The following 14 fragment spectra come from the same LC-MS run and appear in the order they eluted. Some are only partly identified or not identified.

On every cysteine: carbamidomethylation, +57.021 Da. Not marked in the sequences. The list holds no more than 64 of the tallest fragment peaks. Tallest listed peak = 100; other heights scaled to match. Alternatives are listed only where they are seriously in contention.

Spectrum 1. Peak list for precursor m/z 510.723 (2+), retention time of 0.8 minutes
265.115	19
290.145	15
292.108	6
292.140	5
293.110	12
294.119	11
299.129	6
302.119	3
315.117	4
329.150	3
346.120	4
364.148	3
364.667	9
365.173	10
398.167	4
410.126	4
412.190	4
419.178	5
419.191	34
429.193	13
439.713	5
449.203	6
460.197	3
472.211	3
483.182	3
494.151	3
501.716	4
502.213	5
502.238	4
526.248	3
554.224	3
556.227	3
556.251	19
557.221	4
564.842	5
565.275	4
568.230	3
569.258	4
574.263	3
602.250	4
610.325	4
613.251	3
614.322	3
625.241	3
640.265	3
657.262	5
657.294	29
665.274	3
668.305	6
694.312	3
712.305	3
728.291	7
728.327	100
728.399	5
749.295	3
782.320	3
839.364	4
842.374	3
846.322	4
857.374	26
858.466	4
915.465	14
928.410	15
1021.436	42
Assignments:
290.15  y2+ +DR
419.19  y3+ +E
556.25  y4+ +H
657.29  y5+ +T
329.15  y5++
728.33  y6+ +A
364.67  y6++
857.37  y7+ +E
429.19  y7++
293.11  b2+ +YE
364.15  b3+ +A
602.25  b5+ +TH
846.32  b7+ +ED
640.27  y5-NH3+
839.36  y7-H2O+
265.12  a2+
574.26  a5+
501.72  prec-H2O++
502.21  prec-NH3++
483.18  THED internal
Candidates:
  YEATHEDR: 99%

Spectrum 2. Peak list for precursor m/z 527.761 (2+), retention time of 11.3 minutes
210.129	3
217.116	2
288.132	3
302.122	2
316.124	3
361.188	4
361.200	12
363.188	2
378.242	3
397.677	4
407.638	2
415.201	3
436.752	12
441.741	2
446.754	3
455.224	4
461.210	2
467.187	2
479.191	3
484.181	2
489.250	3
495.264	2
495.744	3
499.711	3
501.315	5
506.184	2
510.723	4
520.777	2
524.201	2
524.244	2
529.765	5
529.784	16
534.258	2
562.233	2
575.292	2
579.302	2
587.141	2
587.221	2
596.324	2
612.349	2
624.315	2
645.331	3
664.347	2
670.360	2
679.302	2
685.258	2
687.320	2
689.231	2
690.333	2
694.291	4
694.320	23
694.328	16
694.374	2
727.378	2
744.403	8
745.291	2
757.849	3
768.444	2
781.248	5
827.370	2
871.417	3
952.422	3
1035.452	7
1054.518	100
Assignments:
361.20  y2+ +WR
575.29  y4+ +VD
690.33  y5+ +D
827.37  y6+ +H
579.30  b5+
694.33  b6+ +D
1054.52  prec+
Candidates:
  ARHDVDWR: 90%

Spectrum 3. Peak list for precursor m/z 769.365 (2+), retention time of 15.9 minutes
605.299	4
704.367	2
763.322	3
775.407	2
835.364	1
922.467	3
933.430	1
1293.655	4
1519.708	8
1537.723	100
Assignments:
605.30  y5+
704.37  y6+ +V
775.41  y7+ +A
922.47  y8+ +F
1293.66  y11+ +QDK
763.32  b6+
933.43  b8+ +AV
1537.72  prec+
Candidates:
  EDQDKFAVTSQNR: 90%

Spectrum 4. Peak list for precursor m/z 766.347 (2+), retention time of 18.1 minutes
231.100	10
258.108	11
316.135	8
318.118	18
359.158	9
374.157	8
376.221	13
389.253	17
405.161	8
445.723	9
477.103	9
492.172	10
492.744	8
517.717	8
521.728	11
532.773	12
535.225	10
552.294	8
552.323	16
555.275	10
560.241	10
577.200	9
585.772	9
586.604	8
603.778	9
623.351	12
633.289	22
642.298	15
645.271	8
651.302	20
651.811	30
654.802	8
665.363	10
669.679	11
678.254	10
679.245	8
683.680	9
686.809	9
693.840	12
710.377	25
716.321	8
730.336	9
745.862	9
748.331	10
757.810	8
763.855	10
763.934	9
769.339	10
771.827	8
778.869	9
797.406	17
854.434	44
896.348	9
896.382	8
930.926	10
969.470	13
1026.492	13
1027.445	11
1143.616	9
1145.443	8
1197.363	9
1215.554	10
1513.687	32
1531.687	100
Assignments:
389.25  y3+ +TIR
552.32  y4+ +Y
623.35  y5+ +A
710.38  y6+ +S
797.41  y7+ +S
854.43  y8+ +G
969.47  y9+ +D
1026.49  y10+ +G
651.30  y13++ +SST
231.10  b2+ +TE
405.16  b4+ +SS
678.25  b7+ +TGD
555.28  y11-H2O++
642.30  y13-H2O++
1531.69  prec+
Candidates:
  TESSTGDGSSAYTIR: 99%

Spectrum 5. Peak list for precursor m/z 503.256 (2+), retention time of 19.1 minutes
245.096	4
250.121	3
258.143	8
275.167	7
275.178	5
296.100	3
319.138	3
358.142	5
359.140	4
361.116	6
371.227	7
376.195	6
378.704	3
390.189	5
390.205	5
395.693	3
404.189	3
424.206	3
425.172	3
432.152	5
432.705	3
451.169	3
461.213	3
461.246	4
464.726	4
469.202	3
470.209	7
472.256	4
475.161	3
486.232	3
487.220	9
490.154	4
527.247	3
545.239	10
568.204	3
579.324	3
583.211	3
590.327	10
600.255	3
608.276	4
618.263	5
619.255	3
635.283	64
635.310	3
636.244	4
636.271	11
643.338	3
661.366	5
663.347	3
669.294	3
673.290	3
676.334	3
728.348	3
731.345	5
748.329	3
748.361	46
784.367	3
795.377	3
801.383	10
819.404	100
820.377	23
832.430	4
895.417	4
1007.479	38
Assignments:
275.17  y2+ +QK
390.21  y3+ +D
635.28  y5+ +MN
748.36  y6+ +L
819.40  y7+ +A
258.14  b3+ +SVA
371.23  b4+ +L
731.35  b7+ +MND
486.23  y4-H2O+
487.22  y4-NH3+
618.26  y5-NH3+
801.38  y7-H2O+
361.12  MND internal
Candidates:
  SVALMNDQK: 99%

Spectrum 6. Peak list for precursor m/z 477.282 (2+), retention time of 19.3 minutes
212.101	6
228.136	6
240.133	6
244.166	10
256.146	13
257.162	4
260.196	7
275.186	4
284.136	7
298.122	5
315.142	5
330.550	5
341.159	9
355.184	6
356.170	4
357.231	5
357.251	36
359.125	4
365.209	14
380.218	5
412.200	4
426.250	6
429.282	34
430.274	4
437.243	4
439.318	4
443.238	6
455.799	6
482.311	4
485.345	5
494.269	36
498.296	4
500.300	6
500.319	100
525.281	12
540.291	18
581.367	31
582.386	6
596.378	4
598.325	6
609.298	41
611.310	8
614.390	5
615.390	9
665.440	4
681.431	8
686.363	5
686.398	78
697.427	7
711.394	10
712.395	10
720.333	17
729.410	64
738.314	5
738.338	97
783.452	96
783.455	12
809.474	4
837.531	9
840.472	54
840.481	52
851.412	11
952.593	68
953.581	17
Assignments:
244.17  y2+ +PK
429.28  y4+ +GK
500.32  y5+ +A
686.40  y6+ +W
783.45  y7+ +P
840.47  y8+ +G
525.28  b5+
257.16  AGK internal
315.14  WAG internal
341.16  GPW internal
412.20  GPWA internal
443.24  WAGK internal
540.29  PWAGK internal
Candidates:
  LGPWAGKPK: 99%

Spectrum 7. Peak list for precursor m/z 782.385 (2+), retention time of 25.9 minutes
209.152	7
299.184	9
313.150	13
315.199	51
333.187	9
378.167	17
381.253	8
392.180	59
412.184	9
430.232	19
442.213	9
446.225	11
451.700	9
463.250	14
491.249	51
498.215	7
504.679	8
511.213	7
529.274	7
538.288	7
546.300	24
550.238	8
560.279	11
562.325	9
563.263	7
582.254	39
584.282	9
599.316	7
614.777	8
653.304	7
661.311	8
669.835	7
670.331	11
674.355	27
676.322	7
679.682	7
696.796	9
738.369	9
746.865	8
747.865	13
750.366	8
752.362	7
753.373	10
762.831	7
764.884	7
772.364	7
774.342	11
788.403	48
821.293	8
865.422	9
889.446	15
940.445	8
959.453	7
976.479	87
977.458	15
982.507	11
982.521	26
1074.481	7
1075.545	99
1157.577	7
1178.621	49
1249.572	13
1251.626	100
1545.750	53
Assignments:
315.20  y3+ +PAK
430.23  y4+ +D
982.52  y9+
1251.63  y12+ +PGD
669.84  y13++ +S
746.87  y15++ +PG
313.15  b4+
582.25  b7+ +PGD
1249.57  b13+
661.31  y13-NH3++
738.37  y15-NH3++
511.21  PGSPGD internal
670.33  y13++ iso1
Candidates:
  APGSPGDPDVQIDPAK: 90%

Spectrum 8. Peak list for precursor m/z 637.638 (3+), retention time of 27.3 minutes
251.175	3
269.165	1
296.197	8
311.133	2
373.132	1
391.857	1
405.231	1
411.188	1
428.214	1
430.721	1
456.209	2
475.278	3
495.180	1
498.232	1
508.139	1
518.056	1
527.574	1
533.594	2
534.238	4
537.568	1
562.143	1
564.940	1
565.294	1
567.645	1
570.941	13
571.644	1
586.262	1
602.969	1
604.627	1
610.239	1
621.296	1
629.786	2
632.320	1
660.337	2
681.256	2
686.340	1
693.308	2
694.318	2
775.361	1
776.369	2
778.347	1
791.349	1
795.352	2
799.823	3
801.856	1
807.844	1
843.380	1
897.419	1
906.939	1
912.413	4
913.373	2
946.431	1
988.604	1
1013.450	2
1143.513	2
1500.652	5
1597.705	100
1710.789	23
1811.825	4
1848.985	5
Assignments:
660.34  y6+
775.36  y7+ +D
912.41  y8+ +H
1013.45  y9+ +T
621.30  y11++ +VE
693.31  y13++ +GS
1500.65  y14+ +D
1597.71  y15+ +P
1710.79  y16+ +L
1811.83  y17+ +T
498.23  y9-H2O++
897.42  y17-H2O++
296.20  b3-H2O+
565.29  b6-H2O+
373.13  ADEG internal
456.21  PDGSV internal
Candidates:
  VTLPDGSVETHDADEGIR: 99%

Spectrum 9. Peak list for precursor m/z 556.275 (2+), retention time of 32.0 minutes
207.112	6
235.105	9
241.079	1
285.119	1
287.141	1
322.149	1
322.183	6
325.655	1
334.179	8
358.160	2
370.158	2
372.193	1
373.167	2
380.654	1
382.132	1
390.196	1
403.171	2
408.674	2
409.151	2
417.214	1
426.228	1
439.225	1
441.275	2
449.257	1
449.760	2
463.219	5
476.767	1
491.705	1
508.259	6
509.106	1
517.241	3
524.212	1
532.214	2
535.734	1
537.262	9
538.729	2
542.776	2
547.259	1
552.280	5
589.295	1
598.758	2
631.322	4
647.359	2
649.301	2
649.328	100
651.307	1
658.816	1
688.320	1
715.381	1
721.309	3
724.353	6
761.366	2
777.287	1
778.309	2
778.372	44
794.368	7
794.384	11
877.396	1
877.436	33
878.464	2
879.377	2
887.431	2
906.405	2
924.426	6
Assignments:
322.18  y2+ +FR
552.28  y4+ +TE
649.33  y5+ +P
778.37  y6+ +E
877.44  y7+ +V
439.23  y7++
235.11  b2+ +SF
334.18  b3+ +V
463.22  b4+ +E
631.32  y5-H2O+
207.11  a2+
547.26  prec-H2O++
Candidates:
  SFVEPTEFR: 99%

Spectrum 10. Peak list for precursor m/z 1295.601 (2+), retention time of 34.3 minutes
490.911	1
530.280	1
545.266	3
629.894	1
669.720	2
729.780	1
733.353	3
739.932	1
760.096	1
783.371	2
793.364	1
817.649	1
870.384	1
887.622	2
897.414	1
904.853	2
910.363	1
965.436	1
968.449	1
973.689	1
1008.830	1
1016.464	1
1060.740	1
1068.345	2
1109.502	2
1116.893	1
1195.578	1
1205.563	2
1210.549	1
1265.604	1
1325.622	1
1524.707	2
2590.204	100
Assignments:
545.27  y5+
733.35  y7+ +ST
1265.60  y12+
1109.50  y20++
1325.62  b12+
1524.71  b14+ +AQ
1016.46  y18-H2O++
2590.20  prec+
Candidates:
  TASLPADYYNTQAQGIYSTGPSER: 60%

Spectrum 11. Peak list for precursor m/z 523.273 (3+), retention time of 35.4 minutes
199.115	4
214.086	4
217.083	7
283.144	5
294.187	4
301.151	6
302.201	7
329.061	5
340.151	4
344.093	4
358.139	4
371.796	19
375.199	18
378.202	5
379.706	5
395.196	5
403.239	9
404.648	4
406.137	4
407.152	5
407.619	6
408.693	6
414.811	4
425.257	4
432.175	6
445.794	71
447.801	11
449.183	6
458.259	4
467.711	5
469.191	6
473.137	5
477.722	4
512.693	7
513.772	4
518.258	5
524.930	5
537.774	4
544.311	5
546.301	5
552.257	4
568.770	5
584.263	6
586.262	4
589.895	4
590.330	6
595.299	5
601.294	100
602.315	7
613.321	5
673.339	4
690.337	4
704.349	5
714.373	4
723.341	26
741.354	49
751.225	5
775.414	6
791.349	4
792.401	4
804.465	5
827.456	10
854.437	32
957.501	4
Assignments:
375.20  y3+ +EAR
601.29  y5+ +PE
301.15  y5++
714.37  y6+ +L
827.46  y7+ +L
741.35  b6+
854.44  b7+ +L
584.26  y5-NH3+
723.34  b6-H2O+
378.20  IYT internal
Candidates:
  HPIYTELLPEEAR: 90%

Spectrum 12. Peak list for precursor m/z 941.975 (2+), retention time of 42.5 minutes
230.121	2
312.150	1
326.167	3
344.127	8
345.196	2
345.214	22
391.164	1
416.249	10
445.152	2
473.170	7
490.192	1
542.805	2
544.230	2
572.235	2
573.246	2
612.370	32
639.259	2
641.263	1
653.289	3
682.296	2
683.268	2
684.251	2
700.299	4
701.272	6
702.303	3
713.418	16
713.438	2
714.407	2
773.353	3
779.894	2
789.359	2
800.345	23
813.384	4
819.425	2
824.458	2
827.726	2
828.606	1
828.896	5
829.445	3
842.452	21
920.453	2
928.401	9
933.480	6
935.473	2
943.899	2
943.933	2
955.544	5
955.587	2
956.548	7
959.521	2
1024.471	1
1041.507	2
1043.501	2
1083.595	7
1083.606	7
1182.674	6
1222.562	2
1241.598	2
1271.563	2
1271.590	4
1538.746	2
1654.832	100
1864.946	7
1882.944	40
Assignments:
345.21  y3+ +PTK
416.25  y4+ +A
612.37  y6+ +PV
713.42  y7+ +T
842.45  y8+ +E
955.54  y9+ +I
1083.61  y10+ +Q
1182.67  y11+ +V
1654.83  y15+
326.17  b3+ +DLP
572.24  b5+ +MD
701.27  b6+ +E
800.35  b7+ +V
928.40  b8+ +Q
1041.51  b9+ +I
1271.59  b11+ +ET
1538.75  b14+ +PVA
824.46  y8-H2O+
683.27  b6-H2O+
1024.47  b9-NH3+
933.48  prec-NH3++
1882.94  prec+
344.13  PMD internal
473.17  PMDE internal
700.30  PMDEVQ internal
Candidates:
  DLPMDEVQIETPVAPTK: 99%

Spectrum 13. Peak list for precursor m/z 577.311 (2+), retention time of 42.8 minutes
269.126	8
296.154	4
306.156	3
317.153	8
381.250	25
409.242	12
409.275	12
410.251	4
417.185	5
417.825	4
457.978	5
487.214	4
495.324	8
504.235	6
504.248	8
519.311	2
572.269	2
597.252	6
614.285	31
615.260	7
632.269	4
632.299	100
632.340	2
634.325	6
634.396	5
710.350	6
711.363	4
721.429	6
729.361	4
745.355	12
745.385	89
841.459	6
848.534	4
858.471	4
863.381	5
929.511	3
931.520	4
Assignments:
504.24  y4+
632.30  y5+ +Q
745.39  y6+ +I
858.47  y7+ +L
929.51  y8+ +A
409.24  b4+
721.43  b7+ +IQA
487.21  y4-NH3+
614.29  y5-H2O+
381.25  a4+
Candidates:
  (pyro)-QIALIQAEER: 99%

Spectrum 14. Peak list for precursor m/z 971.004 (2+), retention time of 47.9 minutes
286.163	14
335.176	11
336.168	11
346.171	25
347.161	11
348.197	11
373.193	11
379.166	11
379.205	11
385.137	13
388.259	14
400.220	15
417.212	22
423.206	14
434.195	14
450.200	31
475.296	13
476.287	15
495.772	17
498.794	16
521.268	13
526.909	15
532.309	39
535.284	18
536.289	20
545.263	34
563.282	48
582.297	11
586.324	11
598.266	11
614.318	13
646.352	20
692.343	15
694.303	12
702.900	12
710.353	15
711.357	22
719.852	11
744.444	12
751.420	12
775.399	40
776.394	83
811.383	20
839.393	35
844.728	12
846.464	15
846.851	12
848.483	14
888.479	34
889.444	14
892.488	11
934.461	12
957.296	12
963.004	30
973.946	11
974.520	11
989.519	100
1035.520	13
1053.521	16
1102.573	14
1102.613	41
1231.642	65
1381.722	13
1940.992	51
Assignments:
388.26  y3+ +LQK
475.30  y4+ +S
532.31  y5+ +G
646.35  y6+ +N
775.40  y7+ +E
888.48  y8+ +I
989.52  y9+ +T
1102.61  y10+ +L
1231.64  y11+ +E
450.20  b4+
563.28  b5+ +L
710.35  b6+ +F
839.39  b7+ +E
1053.52  b9+ +LT
545.26  b5-H2O+
692.34  b6-H2O+
934.46  b8-H2O+
1035.52  b9-H2O+
335.18  a3+
535.28  a5+
1940.99  prec+
400.22  AQSL internal
Candidates:
  YAQSLFELTIENGSLQK: 99%

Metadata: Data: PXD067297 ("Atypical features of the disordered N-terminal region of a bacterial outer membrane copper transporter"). The sample is from Caulobacter vibrioides NA1000. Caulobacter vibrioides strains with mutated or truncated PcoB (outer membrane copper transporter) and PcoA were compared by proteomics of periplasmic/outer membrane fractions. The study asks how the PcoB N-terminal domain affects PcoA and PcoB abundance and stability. Sample conditions: strain: NA1000; medium: PYE. The enzyme used for digestion was trypsin. Spectrometer: timsTOF Pro.